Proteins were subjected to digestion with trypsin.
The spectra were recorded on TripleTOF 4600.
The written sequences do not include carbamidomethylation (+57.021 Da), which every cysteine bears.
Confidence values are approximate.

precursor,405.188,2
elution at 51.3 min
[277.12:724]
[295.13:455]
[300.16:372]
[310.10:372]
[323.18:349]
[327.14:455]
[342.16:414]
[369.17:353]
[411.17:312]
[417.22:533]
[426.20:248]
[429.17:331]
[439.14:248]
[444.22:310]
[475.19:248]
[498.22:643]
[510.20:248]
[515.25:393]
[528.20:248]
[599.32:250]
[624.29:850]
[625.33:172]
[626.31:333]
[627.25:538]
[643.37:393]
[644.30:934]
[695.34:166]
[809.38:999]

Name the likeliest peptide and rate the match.
VAESQEF
Assignment confidence: good, 90%
Also possible: -

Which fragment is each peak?
295.13 y2
300.16 b3
515.25 b5
644.30 b6
277.12 y2-H2O
369.17 b4-H2O
498.22 b5-NH3